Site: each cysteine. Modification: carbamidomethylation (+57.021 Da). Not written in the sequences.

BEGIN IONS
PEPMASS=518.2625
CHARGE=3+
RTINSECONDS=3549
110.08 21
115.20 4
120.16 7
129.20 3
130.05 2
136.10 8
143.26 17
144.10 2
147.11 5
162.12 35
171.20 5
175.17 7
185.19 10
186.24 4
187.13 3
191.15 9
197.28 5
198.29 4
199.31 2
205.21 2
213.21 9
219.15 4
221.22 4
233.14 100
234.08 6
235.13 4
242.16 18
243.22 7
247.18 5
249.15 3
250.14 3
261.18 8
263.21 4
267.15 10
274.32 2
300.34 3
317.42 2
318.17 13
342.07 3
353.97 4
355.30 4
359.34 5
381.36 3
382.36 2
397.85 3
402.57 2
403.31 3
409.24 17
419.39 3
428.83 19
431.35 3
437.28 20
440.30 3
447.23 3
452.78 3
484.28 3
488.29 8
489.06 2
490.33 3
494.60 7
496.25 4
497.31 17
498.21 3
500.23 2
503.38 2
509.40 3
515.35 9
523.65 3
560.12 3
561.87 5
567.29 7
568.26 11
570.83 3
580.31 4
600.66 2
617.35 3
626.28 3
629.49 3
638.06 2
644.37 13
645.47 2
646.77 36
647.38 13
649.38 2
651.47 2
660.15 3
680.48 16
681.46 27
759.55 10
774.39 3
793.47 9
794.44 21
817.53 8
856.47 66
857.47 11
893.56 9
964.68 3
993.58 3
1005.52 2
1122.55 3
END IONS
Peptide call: [Delta:H(2)C(2)]-AYGIEHPDEGVALR
Chance of being right: 85%
Alternative assignments: none of these (15%)
Modified residues: an acetaldehyde adduct on the N-terminus
Precursor mass error: -1.6 ppm
Bond coverage: 10 of 13
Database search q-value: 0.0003
Stretches of unproven order: A1-Y2, G10-V11, A12-L13
Matched peaks: {"imm. H": 110.08, "imm. Y": 136.10, "y1": 175.17, "a2": 233.14, "b2": 261.18, "b3": 318.17, "y3": 359.34, "b7^2": 397.85, "y8^2": 428.83, "y4-H2O": 440.30, "y9^2 or y5-H2O": 497.31, "y5": 515.35, "y10^2": 561.87, "y6": 644.37, "y6 M+1": 645.47, "y12^2": 646.77, "y7": 759.55, "b7": 794.44, "y8": 856.47, "y8 M+1": 857.47, "y9": 993.58, "y10": 1122.55}

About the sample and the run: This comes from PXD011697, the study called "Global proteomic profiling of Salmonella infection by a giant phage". Taxonomy: Salmonella phage SPN3US. Sample details: material: cells; medium: M9CA medium with glucose. Protease used: trypsin. Instrument: Orbitrap Fusion Lumos. MS2 resolution: low (0.5 m/z tolerance).